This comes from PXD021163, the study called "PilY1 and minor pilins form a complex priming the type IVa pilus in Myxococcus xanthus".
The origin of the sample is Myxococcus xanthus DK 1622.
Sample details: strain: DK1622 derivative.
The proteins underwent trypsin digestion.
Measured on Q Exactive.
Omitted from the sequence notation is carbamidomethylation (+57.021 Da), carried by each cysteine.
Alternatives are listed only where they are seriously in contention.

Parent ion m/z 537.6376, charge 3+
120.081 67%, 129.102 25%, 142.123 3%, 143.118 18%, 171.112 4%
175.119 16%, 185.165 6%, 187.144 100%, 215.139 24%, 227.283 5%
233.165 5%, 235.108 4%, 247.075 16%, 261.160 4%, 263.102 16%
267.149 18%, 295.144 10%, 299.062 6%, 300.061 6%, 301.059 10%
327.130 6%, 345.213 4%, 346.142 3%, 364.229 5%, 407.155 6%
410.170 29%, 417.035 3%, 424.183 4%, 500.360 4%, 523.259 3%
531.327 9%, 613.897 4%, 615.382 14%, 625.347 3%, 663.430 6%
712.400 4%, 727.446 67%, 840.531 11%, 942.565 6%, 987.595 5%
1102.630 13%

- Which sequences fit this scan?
  * TLFFDFLPVKVER [99%]

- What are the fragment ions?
  187.144 = a2; 120.081 = imm(F); 727.446 = y6; 410.170 = int FFD; 215.139 = b2; 267.149 = int FF-CO; 263.102 = int FD; 175.119 = y1; 1102.630 = y9; 840.531 = y7; 295.144 = int FF; 531.327 = y4; 233.165 = int LF-CO; 364.229 = y6++; 987.595 = y8; 261.160 = int LF; 235.108 = int FD-CO; 523.259 = int LFFD; 625.347 = y10++

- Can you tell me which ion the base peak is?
  Ion a2 is the peak at m/z 187.144: the first 2 residues (TL), charge 1+, minus CO.

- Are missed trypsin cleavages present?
  1 (after K10).

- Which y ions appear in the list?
  y1, y4, y6, y7, y8, y9 and y10.